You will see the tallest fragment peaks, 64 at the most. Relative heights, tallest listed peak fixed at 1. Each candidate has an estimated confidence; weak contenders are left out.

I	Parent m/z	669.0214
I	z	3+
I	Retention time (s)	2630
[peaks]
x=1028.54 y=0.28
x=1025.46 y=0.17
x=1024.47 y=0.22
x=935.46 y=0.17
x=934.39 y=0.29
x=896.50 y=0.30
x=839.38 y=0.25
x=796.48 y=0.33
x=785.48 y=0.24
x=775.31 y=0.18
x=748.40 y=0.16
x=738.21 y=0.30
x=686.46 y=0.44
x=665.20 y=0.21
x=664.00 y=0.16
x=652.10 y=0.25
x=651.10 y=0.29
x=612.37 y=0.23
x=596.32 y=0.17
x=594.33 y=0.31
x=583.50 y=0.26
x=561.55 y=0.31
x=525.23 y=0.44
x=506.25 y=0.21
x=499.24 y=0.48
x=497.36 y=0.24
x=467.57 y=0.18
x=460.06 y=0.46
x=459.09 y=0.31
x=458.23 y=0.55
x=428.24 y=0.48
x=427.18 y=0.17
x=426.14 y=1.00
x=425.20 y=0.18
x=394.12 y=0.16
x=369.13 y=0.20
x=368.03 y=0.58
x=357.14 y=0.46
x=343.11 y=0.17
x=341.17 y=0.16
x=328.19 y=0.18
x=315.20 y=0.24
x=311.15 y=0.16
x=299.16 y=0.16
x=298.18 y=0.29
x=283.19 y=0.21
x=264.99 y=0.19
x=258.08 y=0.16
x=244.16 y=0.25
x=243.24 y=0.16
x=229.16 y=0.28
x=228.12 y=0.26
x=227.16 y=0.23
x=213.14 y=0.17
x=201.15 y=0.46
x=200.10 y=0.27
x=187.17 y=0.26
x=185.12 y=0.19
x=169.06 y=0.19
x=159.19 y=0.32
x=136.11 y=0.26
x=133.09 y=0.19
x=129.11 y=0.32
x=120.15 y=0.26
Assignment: not identified

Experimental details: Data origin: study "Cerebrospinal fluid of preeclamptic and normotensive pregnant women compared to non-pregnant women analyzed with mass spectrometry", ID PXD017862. Source organism: Homo sapiens. Conditions of this sample: material: cerebrospinal fluid; clinical group: non-pregnant. Cleavage enzyme: trypsin. Fragmentation by HCD; spectra measured on Orbitrap Fusion Lumos. Fragments were measured at unit resolution, so match them within 0.5 m/z.